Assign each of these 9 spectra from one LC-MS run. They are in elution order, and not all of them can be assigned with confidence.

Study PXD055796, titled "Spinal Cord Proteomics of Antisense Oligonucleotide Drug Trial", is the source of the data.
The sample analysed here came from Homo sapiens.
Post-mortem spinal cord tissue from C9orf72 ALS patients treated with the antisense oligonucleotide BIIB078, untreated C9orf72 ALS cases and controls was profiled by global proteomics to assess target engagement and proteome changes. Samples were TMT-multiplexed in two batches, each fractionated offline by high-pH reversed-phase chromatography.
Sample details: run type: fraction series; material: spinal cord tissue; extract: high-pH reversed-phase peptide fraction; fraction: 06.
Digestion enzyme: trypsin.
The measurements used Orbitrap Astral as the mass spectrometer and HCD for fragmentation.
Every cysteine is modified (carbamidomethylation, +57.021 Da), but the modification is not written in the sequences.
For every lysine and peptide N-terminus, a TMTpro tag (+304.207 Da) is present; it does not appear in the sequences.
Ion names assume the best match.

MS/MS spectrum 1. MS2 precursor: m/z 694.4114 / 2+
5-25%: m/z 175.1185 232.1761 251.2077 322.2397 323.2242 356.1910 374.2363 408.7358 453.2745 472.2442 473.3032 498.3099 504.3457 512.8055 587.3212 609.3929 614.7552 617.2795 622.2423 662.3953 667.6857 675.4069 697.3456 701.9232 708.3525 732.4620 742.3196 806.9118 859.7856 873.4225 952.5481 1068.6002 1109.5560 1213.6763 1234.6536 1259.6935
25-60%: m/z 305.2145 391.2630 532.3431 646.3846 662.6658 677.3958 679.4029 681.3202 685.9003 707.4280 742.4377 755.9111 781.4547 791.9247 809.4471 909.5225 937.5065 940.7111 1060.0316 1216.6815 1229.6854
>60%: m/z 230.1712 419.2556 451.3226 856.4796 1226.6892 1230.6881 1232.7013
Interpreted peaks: intact tag at 305.2145, a1 at 391.2630, b1 at 419.2556, y1 at 451.3226, a2 at 504.3457, b2 at 532.3431, precursor-NH3++ at 685.9003, y4-H2O at 781.4547, y5 at 856.4796, b6 at 937.5065, y6-NH3 at 952.5481
Peptide: NLGNYAK (40%) or NGAVYGAK (15%)
Another sequence also explains some of the peaks.

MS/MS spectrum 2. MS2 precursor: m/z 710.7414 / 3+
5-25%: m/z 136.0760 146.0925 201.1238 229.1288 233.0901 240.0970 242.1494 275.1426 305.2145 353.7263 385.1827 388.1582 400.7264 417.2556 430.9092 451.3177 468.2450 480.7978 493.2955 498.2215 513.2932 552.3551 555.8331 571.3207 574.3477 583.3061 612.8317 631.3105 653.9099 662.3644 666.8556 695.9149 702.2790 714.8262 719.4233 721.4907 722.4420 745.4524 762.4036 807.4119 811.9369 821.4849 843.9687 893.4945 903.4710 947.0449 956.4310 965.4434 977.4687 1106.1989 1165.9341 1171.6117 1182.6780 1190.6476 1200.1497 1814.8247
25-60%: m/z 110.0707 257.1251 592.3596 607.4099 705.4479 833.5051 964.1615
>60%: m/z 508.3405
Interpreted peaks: Y immonium at 136.0760, intact tag at 305.2145, int(QQQ) at 385.1827, y1 at 451.3177, b2 at 493.2955, y2 at 508.3405, b3-H2O at 574.3477, b3 at 592.3596, y3 at 607.4099, b4 at 705.4479, b10++ at 762.4036, b11++ at 811.9369, b5 at 833.5051
Peptide: STVLQQQYN(+0.98)RVGK (45%) or STVLQQQ(+0.98)YNRVGK (25%) or STVLQQ(+0.98)QYNRVGK (15%)

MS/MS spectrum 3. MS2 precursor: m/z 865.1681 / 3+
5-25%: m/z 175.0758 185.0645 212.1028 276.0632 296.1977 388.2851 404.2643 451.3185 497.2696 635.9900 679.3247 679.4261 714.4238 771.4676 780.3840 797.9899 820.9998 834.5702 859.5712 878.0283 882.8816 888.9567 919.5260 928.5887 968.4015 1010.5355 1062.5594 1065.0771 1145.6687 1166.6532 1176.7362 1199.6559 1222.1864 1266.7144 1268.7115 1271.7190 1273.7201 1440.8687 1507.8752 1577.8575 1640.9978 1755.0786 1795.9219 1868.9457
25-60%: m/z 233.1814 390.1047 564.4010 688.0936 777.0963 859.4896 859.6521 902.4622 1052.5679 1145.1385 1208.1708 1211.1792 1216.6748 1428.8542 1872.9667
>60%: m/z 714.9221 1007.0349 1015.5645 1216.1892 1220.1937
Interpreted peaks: int(NCD) at 390.1047, y1 at 451.3185, y2 at 564.4010, y3 at 679.4261, b7++ at 714.9221, b8++ at 771.4676, b9++ at 820.9998, b2 at 834.5702, precursor-NH3+++ at 859.4896, b10++ at 878.0283, b12-NH3++ at 1007.0349, b12++ at 1015.5645, y6 at 1052.5679, b7 at 1428.8542, b9 at 1640.9978
Peptide: PKPRPEDIVNCDLK (99%)

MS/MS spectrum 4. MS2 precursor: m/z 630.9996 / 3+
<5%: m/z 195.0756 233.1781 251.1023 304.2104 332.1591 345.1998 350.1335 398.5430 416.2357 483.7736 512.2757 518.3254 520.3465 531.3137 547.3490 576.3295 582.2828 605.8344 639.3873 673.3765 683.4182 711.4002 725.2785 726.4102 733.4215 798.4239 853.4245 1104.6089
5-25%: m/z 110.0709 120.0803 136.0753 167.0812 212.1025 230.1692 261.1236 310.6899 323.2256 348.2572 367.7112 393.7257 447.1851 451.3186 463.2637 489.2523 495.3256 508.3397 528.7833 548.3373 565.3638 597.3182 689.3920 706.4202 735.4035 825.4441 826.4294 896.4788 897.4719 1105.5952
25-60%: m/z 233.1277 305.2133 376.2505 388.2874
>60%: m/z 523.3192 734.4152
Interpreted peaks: F immonium at 120.0803, Y immonium at 136.0753, int(PN) at 212.1025, int(PY-CO) at 233.1277, int(PY) at 261.1236, intact tag at 305.2133, int(PYA) at 332.1591, a1 at 348.2572, int(YAD) at 350.1335, b1 at 376.2505, int(PYAD) at 447.1851, y1 at 451.3186, a2 at 495.3256, b2 at 523.3192, y2-NH3 at 531.3137, y2 at 548.3373, a4 at 706.4202, y3 at 711.4002, b4 at 734.4152, y4 at 826.4294, y5 at 897.4719
Peptide: AFPNPYADYN(-17.03)K (55%)

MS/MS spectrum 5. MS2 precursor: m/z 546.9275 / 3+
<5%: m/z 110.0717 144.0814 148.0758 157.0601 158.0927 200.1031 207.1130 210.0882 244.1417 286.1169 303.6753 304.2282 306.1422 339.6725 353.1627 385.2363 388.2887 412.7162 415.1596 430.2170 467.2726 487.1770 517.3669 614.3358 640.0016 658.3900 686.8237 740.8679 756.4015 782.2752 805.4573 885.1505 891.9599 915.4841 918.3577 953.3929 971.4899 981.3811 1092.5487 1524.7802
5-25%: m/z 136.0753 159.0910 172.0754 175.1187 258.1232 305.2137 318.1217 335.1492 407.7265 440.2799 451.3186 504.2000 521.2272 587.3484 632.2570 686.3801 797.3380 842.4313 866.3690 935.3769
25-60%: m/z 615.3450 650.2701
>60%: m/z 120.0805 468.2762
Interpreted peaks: F immonium at 120.0805, Y immonium at 136.0753, int(SS(-18.01)) at 157.0601, y1-NH3 at 158.0927, W immonium at 159.0910, y1 at 175.1187, intact tag at 305.2137, int(FAS) at 306.1422, y2-NH3 at 318.1217, y2 at 335.1492, a1 at 440.2799, b1 at 468.2762, y3-NH3 at 504.2000, y3 at 521.2272, a2 at 587.3484, b2 at 615.3450, y4-H2O at 632.2570, y4 at 650.2701, a3 at 658.3900, b3 at 686.3801, y5 at 797.3380, b5 at 842.4313, y7-H2O at 935.3769, y7 at 953.3929, b6-H2O at 971.4899
Peptide: YFASS(-18.01)FEWCR (75%) or YFAS(-18.01)SFEWCR (10%)
The peaks do not settle the modification site.

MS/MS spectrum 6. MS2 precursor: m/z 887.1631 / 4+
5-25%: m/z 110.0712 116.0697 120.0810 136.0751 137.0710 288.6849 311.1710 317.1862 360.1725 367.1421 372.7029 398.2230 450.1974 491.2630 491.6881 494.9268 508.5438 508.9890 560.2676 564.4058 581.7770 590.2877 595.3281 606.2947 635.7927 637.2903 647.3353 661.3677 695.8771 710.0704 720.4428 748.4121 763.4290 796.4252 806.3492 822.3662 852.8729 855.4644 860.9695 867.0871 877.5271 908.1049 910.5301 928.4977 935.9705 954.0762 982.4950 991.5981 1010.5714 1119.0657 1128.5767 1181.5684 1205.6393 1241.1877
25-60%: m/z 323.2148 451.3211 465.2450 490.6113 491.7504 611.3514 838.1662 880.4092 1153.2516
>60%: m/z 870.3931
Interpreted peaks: F immonium at 120.0810, Y immonium at 136.0751, y1 at 451.3211, b1 at 465.2450, y2 at 611.3514, b3 at 661.3677, y4 at 796.4252, b6 at 982.4950
Peptide: CPVTYGQCLMLNPPNFCEM(+15.99)DGQCK selected as M+2 (50%) or CPVTYGQCLM(+15.99)LNPPNFCEMDGQCK selected as M+2 (15%)
The peaks do not settle the modification site.

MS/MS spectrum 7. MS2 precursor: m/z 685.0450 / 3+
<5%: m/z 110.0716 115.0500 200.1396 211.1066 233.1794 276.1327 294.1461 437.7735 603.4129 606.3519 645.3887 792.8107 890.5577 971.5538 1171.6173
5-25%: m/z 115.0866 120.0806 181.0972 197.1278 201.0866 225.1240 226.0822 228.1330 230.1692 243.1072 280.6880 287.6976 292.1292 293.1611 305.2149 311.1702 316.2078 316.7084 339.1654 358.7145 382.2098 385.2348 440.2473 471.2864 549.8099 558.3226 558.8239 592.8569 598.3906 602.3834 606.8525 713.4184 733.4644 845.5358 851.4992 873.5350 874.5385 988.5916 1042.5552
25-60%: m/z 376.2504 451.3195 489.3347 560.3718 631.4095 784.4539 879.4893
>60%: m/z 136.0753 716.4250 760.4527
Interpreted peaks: F immonium at 120.0806, Y immonium at 136.0753, intact tag at 305.2149, y1 at 451.3195, b2-H2O at 471.2864, y2 at 598.3906, b3 at 602.3834, y3 at 713.4184, b4 at 716.4250, y4 at 784.4539, a5 at 851.4992, b5 at 879.4893, b6 at 1042.5552
Peptide: PSINYYQVADFK (99%)

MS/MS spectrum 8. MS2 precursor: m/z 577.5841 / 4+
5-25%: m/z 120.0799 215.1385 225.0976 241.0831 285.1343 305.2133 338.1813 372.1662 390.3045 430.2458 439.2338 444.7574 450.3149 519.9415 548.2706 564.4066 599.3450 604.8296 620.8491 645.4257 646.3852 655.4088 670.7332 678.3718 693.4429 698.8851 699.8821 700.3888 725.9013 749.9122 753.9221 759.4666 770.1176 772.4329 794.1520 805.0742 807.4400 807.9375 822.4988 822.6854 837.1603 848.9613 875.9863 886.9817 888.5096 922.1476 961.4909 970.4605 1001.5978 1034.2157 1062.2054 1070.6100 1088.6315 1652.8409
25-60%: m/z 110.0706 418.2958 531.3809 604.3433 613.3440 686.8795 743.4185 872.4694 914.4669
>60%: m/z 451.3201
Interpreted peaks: H immonium at 110.0706, F immonium at 120.0799, int(SH) at 225.0976, int(HF) at 285.1343, intact tag at 305.2133, int(LSH) at 338.1813, int(SHF) at 372.1662, a1 at 390.3045, b1 at 418.2958, y1 at 451.3201, b2 at 531.3809, y2 at 564.4066, b8-H2O++ at 604.3433, b8-NH3++ at 604.8296, b8++ at 613.3440, b3 at 645.4257, b9-NH3++ at 678.3718, b9++ at 686.8795, y3 at 693.4429, b10++ at 743.4185, b4 at 759.4666, b11++ at 807.9375, y4 at 822.4988, b12++ at 872.4694, b5 at 888.5096, b6 at 1001.5978, b7-H2O at 1070.6100, b7 at 1088.6315
Peptide: LINNELSHFLEEIK (99%)

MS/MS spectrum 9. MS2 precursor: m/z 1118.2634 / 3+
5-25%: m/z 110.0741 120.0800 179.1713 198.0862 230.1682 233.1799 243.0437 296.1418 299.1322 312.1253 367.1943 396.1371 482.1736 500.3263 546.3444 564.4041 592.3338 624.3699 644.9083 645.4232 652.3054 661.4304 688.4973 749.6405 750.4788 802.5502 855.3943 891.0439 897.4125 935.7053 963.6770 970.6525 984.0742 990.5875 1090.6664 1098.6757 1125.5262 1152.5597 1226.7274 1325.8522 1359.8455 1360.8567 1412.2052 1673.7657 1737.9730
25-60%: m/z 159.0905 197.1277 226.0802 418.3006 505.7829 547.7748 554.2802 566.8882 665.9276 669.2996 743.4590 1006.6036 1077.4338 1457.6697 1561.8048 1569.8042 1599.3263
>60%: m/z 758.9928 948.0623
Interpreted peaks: F immonium at 120.0800, b1 at 418.3006, y4 at 554.2802, y5 at 669.2996, y7 at 897.4125, a3 at 935.7053, b12++ at 948.0623, b3 at 963.6770, y9 at 1125.5262, y12 at 1457.6697, y14 at 1673.7657
Peptide: LLKPAEAALYTDAFNEVIDDFMTR selected as M+1 (90%)